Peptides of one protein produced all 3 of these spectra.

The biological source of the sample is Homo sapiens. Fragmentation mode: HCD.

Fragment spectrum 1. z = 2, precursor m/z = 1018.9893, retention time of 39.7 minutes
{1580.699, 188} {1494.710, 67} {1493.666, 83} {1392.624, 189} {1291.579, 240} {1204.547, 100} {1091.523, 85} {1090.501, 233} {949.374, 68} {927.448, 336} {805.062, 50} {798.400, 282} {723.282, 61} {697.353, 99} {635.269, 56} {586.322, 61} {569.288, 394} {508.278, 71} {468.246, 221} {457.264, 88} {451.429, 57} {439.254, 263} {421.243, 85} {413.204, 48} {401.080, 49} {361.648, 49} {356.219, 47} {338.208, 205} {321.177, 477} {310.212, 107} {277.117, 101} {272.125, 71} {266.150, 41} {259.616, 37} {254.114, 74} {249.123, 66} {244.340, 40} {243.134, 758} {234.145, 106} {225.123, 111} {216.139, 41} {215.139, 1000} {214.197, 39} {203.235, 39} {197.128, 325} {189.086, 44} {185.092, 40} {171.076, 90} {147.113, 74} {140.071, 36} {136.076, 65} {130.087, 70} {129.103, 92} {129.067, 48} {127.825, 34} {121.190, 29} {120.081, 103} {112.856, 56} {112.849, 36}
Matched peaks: y1 +K 147.113, y2 +S 234.145, y3 +S 321.177, y4 +F 468.246, y5 +T 569.288, y6 +Q 697.353, y7 +T 798.400, y8 +E 927.448, y9 +Y 1090.501, y10 +N 1204.547, y11 +S 1291.579, y12 +T 1392.624, y13 +T 1493.666, y14 +S 1580.699, b2 +EI 243.134, b3 +I 356.219, b4 +T 457.264, y1-18 129.103, y1-17 130.087, b2-18 225.123, b3-18 338.208, b4-18 439.254, a2 215.139, int TS-18 171.076, int TS 189.086, int TF 249.123, imm F 120.081, imm Y 136.076
Ranked matches:
  EIITSTTSNYETQTFSSK - very strong, 99%

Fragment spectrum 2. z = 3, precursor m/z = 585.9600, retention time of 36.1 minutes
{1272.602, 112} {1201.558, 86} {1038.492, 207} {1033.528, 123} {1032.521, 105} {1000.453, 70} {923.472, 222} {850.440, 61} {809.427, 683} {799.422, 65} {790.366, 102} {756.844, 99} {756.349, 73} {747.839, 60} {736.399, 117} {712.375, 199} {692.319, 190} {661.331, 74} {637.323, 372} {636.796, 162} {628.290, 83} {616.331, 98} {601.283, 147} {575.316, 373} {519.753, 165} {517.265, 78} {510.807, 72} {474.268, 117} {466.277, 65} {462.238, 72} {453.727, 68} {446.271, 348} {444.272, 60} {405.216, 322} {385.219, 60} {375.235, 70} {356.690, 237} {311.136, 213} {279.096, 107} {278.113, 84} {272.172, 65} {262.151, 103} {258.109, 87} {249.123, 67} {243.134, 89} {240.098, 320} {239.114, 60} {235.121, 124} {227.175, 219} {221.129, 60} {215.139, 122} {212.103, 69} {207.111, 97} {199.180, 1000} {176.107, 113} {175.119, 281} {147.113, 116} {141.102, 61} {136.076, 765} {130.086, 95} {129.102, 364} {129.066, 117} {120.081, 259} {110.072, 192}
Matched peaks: y1 +R 175.119, y2 +S 262.151, y3 +L 375.235, y4 +A 446.271, y5 +E 575.316, y6 +H 712.375, y6^2 356.690, y7 +P 809.427, y7^2 405.216, y8 +N 923.472, y8^2 462.238, y9 +D 1038.492, y9^2 519.753, y10 +Y 1201.558, y10^2 601.283, y11 +A 1272.602, y11^2 636.796, b2 +LI 227.175, y8-17^2 453.727, y11-17^2 628.290, y12-17^2 692.319, y13-18^2 756.349, y13-17^2 756.844, a2 199.180, int NP 212.103, int IE-28 215.139, int PH 235.121, int EQ-18 240.098, int IE 243.134, int EQ 258.109, int YD 279.096, imm H 110.072, imm Y 136.076
Ranked matches:
  LIEQAYDNPHEALSR - very strong, 99%

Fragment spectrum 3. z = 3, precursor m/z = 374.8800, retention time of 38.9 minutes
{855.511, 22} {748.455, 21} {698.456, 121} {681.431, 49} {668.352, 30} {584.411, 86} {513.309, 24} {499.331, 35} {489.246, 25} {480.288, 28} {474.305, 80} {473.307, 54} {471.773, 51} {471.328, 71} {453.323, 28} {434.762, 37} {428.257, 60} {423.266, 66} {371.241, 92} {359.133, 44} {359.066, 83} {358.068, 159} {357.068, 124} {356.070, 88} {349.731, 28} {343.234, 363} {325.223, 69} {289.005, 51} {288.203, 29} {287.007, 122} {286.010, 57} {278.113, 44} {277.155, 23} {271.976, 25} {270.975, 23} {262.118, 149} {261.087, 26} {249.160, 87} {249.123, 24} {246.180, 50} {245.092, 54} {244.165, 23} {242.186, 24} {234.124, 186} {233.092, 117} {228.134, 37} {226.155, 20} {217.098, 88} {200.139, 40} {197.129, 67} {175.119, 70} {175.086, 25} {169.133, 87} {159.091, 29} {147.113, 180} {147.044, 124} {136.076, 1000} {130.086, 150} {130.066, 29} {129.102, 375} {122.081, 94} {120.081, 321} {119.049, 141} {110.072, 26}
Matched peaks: y1 +K 147.113, y2 +V 246.180, y3 +P 343.234, y4 +K 471.328, y5 +L 584.411, y6 +N 698.456, y6^2 349.731, y7^2 +F 423.266, y8^2 +N 480.288, b2 +YN 278.113, y1-18 129.102, y1-17 130.086, y3-18 325.223, y6-17 681.431, y8-17^2 471.773, b2-17 261.087, int PV-28 169.133, int PV 197.129, int NL-28 200.139, int KP 226.155, int NL 228.134, int NF-28 234.124, int LK 242.186, int NF 262.118, int NFNL 489.246, imm F 120.081, imm Y 136.076
Ranked matches:
  YNFNLKPVK - strong, 90%

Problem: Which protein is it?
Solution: Pre-mRNA-processing-splicing factor 8 (PRPF8, Q6P2Q9).